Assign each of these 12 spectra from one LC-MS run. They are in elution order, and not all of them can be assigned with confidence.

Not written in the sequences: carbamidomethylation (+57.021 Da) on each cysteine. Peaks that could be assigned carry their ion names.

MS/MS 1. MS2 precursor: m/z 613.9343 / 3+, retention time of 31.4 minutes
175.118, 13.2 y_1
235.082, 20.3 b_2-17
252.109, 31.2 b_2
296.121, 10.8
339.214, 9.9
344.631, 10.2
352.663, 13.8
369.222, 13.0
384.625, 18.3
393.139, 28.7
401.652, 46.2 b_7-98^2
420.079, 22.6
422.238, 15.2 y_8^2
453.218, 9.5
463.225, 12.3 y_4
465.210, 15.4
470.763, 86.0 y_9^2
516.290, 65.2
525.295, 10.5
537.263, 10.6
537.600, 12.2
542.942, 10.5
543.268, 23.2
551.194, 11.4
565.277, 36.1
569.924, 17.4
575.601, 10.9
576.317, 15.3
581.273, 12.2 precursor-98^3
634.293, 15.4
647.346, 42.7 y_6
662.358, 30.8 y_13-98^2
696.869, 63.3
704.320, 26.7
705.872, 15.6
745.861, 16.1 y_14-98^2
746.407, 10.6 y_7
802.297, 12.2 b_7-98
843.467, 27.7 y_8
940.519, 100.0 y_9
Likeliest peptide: NHS[Phospho]GSRT[Phospho]PPVALNSSR [55%]; or NHS[Phospho]GS[Phospho]RTPPVALNSSR [40%]
The fragments leave the site open.
Protein match: Serine/arginine repetitive matrix protein 2 (SRRM2, Q9UQ35)

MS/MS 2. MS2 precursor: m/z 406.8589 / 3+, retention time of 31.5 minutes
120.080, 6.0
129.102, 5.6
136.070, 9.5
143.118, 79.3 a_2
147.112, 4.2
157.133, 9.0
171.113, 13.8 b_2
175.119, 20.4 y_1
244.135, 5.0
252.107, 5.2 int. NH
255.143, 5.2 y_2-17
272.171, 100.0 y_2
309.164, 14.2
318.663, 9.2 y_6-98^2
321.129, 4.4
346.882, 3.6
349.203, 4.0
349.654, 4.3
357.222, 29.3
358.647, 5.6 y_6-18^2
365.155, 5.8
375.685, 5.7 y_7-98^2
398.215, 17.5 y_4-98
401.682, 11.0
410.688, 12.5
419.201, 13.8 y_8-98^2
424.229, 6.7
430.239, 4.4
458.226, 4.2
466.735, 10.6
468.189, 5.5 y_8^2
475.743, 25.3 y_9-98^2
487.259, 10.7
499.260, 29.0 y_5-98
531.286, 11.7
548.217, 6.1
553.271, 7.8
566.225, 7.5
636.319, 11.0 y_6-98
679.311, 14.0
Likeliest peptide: GLLSNHTGS[Phospho]PR [98%]
Modifications: phosphorylation on S9
Theoretical neutral mass: 1217.5554 Da
Protein match: Chromatin assembly factor 1 subunit A (CHAF1A, Q13111)

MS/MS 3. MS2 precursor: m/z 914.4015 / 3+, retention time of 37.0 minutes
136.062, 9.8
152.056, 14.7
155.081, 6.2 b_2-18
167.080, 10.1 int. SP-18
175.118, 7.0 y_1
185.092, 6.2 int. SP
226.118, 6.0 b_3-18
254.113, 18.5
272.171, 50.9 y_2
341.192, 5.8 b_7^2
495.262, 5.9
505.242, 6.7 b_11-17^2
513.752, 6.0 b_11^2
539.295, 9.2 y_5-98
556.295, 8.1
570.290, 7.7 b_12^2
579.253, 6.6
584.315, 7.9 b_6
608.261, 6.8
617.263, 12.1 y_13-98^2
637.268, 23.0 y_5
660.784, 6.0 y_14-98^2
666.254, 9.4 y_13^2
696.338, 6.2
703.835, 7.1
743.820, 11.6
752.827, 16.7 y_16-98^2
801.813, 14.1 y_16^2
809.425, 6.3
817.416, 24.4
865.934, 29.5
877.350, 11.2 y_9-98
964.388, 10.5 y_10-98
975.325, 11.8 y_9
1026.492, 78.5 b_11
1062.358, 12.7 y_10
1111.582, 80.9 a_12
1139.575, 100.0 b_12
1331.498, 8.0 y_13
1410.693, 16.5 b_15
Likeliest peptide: ATASPRPSSGNIPSSPTASGGGS[Phospho]PTS[Phospho]PR [85%]; or another sequence or form [15%]
Modifications: phosphorylation on S23 and phosphorylation on S26
Theoretical neutral mass: 2740.1855 Da
Protein match: Bridging integrator 2 (BIN2, Q9UBW5)

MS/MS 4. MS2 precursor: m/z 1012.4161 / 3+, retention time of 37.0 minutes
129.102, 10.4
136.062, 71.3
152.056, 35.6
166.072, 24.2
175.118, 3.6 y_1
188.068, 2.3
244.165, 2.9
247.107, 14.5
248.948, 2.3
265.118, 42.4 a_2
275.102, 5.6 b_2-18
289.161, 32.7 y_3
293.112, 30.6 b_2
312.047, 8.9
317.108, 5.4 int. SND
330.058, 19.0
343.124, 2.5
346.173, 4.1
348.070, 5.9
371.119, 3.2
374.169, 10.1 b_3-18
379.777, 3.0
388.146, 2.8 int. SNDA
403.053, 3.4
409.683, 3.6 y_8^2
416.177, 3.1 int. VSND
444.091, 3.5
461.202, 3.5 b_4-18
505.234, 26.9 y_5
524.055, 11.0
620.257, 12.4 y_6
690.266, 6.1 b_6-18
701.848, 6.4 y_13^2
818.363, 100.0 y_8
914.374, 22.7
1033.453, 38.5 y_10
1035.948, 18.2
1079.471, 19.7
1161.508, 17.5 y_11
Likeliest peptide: EYVSNDAAQS[Phospho]DDEEKLQSQPTDTDGGR [65%]; or EYVS[Phospho]NDAAQSDDEEKLQSQPTDTDGGR [25%]
The fragments leave the site open.
Protein match: WD repeat-containing protein 44 (WDR44, Q5JSH3)

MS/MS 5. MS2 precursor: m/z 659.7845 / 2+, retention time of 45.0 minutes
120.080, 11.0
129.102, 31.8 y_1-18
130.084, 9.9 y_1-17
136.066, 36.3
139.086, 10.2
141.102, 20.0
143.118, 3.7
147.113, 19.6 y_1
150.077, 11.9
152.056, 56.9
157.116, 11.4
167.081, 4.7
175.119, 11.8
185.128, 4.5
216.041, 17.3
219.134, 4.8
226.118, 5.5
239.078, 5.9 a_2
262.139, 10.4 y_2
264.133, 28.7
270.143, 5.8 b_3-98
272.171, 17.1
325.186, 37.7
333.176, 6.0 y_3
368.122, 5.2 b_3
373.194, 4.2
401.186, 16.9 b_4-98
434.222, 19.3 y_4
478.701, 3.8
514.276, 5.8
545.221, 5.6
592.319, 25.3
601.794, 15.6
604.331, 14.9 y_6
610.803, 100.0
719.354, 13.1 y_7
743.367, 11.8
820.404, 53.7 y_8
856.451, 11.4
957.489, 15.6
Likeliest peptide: S[Phospho]VTMTDGLTADK [65%]; or SVT[Phospho]MTDGLTADK [30%]
The fragments leave the site open.
Protein match: SH2 domain-containing protein 3C (SH2D3C, Q8N5H7)

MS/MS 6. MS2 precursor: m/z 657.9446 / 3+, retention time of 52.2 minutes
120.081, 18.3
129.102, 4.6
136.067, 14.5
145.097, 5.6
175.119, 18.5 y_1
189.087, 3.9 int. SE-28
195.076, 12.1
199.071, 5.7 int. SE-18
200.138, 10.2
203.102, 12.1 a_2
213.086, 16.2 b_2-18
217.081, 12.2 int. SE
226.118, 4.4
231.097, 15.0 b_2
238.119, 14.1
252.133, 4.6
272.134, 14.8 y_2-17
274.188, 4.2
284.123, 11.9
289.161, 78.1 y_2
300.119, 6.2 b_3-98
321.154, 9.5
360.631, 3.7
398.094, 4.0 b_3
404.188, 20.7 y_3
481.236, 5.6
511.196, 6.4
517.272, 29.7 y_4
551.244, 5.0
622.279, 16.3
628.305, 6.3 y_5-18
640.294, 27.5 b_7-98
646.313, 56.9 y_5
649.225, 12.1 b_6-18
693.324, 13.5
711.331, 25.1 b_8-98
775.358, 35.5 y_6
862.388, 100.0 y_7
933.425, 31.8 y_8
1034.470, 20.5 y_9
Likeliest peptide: TES[Phospho]PATAAETASEELDNR [95%]
Modifications: phosphorylation on S3
Theoretical neutral mass: 1970.8106 Da
Protein match: Structural maintenance of chromosomes protein 4 (SMC4, Q9NTJ3)

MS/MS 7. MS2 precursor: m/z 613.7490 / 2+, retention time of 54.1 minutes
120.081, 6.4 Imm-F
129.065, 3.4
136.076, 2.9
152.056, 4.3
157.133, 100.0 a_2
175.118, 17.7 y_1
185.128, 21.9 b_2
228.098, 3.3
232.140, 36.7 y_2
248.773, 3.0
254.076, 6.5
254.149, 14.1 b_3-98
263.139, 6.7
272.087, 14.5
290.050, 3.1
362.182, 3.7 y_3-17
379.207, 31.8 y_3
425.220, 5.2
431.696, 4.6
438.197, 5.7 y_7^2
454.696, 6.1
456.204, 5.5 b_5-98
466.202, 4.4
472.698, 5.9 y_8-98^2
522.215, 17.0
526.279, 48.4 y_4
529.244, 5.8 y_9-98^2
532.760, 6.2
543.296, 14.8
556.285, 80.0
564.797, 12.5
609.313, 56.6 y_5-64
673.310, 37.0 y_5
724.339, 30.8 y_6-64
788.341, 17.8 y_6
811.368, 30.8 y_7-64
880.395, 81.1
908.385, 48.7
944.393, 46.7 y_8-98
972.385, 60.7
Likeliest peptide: AIS[Phospho]SDM[Oxidation]FFGR [70%]; or AISS[Phospho]DM[Oxidation]FFGR [30%]
The fragments leave the site open.
Protein match: ADP-ribosylation factor GTPase-activating protein 2 (ARFGAP2, Q8N6H7)

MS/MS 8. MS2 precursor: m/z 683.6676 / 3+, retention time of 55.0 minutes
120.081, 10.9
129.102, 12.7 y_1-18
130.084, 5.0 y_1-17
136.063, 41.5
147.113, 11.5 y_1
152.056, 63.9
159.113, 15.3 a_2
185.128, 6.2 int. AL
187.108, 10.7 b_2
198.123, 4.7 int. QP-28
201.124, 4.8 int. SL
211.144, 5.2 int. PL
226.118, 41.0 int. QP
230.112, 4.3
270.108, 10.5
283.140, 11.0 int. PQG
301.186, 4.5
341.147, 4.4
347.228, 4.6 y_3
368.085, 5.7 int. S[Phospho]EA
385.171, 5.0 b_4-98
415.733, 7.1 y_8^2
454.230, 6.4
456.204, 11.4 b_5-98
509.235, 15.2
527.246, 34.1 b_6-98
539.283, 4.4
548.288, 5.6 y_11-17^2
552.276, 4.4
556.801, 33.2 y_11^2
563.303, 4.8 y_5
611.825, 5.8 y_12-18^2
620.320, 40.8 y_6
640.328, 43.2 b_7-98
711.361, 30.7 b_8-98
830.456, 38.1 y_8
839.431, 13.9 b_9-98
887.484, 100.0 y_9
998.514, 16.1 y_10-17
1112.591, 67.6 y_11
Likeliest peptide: SVS[Phospho]EAALAQPQGPLGTDSLK [75%]; or S[Phospho]VSEAALAQPQGPLGTDSLK [25%]
The fragments leave the site open.
Protein match: Hormone-sensitive lipase (LIPE, Q05469)

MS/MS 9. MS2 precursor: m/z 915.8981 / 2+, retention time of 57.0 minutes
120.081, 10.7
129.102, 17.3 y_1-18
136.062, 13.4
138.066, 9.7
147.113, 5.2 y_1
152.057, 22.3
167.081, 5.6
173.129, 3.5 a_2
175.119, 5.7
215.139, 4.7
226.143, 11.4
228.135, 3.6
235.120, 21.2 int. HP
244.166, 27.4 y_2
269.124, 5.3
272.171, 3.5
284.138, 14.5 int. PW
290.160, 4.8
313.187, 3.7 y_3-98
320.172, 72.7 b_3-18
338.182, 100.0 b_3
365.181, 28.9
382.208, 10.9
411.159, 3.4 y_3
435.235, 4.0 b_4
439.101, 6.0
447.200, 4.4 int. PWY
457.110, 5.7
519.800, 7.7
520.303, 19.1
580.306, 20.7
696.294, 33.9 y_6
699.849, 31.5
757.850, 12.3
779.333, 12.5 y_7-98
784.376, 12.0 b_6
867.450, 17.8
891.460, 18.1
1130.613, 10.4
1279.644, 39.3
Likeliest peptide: SLHPWYGIT[Phospho]PTSS[Phospho]PK [90%]; or SLHPWYGIT[Phospho]PTS[Phospho]SPK [5%]
The fragments leave the site open.
Modifications: phosphorylation on T9 and phosphorylation on S13
Theoretical neutral mass: 1829.7791 Da
Protein match: MICAL-like protein 1 (MICALL1, Q8N3F8)

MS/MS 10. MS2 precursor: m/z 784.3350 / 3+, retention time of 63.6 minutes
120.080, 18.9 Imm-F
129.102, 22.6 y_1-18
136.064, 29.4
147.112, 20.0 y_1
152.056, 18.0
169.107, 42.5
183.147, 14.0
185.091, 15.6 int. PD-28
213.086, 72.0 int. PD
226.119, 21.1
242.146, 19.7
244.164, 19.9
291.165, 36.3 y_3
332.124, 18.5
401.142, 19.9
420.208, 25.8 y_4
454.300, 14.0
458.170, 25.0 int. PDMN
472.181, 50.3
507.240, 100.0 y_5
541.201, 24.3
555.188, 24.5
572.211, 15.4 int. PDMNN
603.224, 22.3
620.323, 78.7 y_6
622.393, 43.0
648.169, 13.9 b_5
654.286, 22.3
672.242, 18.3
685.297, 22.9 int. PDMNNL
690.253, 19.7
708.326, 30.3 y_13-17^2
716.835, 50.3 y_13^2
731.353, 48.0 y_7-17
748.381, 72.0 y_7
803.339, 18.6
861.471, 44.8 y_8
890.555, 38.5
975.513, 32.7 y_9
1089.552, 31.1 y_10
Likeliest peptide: MS[Phospho]SFDASLPDMNNLQISEGSK [40%]; or MSS[Phospho]FDASLPDMNNLQISEGSK [40%]; or MSSFDAS[Phospho]LPDMNNLQISEGSK [20%]
The fragments leave the site open.
Protein match: Protein furry homolog (FRY, Q5TBA9)

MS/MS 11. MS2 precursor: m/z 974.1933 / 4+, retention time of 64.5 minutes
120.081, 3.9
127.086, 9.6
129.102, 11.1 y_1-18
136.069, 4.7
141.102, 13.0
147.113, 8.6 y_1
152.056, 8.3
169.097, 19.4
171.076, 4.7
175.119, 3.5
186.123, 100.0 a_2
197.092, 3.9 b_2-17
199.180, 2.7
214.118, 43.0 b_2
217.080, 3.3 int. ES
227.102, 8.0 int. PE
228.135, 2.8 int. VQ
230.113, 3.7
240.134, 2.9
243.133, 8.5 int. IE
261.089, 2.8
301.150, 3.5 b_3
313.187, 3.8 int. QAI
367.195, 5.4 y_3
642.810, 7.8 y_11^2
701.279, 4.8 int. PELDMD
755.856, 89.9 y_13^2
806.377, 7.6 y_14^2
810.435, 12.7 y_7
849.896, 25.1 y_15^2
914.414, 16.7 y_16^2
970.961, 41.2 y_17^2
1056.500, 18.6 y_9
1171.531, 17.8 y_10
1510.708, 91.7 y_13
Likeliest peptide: NVSTGSAENEEKS[Phospho]EVQAIIESTPELDMDKDLSGYK [35%]; or NVSTGS[Phospho]AENEEKSEVQAIIESTPELDMDKDLSGYK [35%]; or NVST[Phospho]GSAENEEKSEVQAIIESTPELDMDKDLSGYK [15%]; or another sequence or form [15%]
The fragments leave the site open.
Protein match: C-Jun-amino-terminal kinase-interacting protein 4 (SPAG9, O60271)

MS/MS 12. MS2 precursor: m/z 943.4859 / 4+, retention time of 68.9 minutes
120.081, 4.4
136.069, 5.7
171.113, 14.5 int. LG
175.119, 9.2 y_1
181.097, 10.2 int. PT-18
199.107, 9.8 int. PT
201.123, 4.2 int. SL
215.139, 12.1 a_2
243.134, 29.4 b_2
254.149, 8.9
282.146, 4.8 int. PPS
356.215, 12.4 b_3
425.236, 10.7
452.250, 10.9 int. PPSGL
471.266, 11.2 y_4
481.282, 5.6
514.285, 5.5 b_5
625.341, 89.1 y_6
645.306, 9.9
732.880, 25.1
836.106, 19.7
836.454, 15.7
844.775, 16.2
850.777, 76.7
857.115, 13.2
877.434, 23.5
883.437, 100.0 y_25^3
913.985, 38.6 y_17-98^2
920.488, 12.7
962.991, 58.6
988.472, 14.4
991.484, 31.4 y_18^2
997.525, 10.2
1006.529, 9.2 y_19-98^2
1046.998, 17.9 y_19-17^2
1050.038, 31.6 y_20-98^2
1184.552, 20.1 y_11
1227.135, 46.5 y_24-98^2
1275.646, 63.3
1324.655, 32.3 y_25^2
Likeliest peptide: LELASLGLGAPTPPSGLSQGPTSWLRPPPTS[Phospho]PGPQAR [80%]; or LELASLGLGAPTPPSGLSQGPTSWLRPPPT[Phospho]SPGPQAR [10%]
The fragments leave the site open.
Protein match: TSC22 domain family protein 4 (TSC22D4, Q9Y3Q8)

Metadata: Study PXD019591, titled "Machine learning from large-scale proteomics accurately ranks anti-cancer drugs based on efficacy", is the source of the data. The sample was prepared from Homo sapiens. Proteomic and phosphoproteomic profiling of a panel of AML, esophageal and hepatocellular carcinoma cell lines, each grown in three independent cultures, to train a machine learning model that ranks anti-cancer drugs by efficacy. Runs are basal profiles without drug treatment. Experimental condition: material: cancer cell line. Digestion was done with trypsin. Acquisition was done on Q Exactive Plus.